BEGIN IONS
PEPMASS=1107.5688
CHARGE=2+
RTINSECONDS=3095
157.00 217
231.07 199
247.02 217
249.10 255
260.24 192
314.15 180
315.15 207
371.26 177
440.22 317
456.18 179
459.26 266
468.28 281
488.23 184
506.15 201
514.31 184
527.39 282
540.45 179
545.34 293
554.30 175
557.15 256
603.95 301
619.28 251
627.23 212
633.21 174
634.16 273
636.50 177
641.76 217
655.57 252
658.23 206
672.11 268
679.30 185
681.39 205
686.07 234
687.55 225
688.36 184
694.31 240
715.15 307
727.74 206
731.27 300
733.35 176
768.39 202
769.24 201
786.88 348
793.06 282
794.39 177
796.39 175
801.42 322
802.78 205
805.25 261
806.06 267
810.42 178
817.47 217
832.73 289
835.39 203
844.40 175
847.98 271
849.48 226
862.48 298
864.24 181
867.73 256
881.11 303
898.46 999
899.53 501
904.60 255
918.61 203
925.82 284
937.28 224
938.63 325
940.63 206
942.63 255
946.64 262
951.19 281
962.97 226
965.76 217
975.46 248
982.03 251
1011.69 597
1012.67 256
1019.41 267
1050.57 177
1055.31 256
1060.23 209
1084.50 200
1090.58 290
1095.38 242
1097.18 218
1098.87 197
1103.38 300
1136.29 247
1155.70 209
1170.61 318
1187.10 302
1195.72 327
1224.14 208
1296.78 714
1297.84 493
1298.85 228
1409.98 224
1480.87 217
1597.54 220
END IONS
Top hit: DM[+15.9949]DQLDAITAILPAGTLSGAPK
Estimated probability: 0.99
Modifications: oxidation on M2
Elemental formula: C95H160N24O34S
Mass error: -0.9 ppm
Share of listed intensity explained: 26%
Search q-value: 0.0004
Measured neutral mass: 2213.123 Da
Stretches of unproven order: D1-Q4, A14-L17, S18-G19, A20-K22
Fragment matches: y(10) 898.46, y(14) 1296.78, y(11) 1011.69, y(10) M+1 899.53, y(14) M+1 1297.84, y(13) 1195.72, y(9) 801.42, b(10) 1090.58, b(9) 1019.41, y(5) 459.26, b(7) 805.25, y(11) M+1 1012.67, b(5) 619.28, y(15) 1409.98, y(16) 1480.87, y(3) 315.15, b(4) 506.15, precursor-H2O²⁺ 1098.87, b(4)-H2O 488.23

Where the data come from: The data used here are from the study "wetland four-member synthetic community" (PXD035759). Cell pellets lysed in SDS/DTT buffer at 60 °C, TCA/acetone precipitation, filter-aided sample preparation with Trypsin/LysC digestion; 2D-LC-MS/MS, label-free, on an Orbitrap instrument. Recorded for this sample: organism: Ruminiclostridium cellulolyticum + Desulfovibrio vulgaris + Methanospirillum hungatei + Methanosaeta concilii; strain: H10 + Hildenborough + JF-1 + GP6; material: cells (quad-culture cell pellet); medium: modified VM medium with 10 g/L cellulose. Protein digestion was performed with trypsin. The peptide ions were fragmented by HCD; the mass spectrometer was LTQ Orbitrap Elite. Fragment masses are of low resolution, good to about 0.5 m/z.